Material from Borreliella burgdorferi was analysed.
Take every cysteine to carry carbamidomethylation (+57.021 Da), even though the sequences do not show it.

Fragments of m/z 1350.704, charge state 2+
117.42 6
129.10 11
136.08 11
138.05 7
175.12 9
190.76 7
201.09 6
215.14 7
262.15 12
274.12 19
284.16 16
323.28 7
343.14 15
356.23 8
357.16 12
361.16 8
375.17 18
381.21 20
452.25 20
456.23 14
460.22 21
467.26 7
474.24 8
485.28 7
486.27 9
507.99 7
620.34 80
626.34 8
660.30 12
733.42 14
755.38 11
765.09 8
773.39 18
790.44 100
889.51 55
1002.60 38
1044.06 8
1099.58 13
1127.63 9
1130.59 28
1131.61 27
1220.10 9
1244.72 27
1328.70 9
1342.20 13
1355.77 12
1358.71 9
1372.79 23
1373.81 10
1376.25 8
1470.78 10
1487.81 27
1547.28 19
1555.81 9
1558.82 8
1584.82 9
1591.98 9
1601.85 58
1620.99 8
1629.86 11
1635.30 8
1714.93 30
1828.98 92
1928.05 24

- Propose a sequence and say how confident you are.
  1) ICTVVAEVNLNDQLEIVGIGTSISR	90%

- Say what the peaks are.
  790.44 y8; 1828.98 y17; 620.34 y6; 1601.85 y15; 889.51 y9; 1002.60 y10; 1714.93 y16; 1487.81 y14; 1244.72 y12; 1928.05 y18; 1372.79 y13; 460.22 internal CTVV; 274.12 b2; 773.39 b7; 375.17 b3; 343.14 internal CTV-H2O; 733.42 y7; 456.23 b4-H2O; 1099.58 b10; 1342.20 precursor-NH3^2; 262.15 y2; 357.16 b3-H2O; 755.38 b7-H2O; 1373.81 y13+i; 1470.78 y14-NH3; 175.12 y1; 1584.82 y15-NH3; 361.16 internal CTV; 626.34 b6-H2O; 474.24 b4; 201.09 internal AE

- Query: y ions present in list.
  y1, y2, y6, y7, y8, y9, y10, y12, y13, y14, y15, y16, y17 and y18.

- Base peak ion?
  It is y8 at m/z 790.44: the last 8 residues (GIGTSISR), charge 1+.

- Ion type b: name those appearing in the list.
  b2, b3, b4, b7 and b10.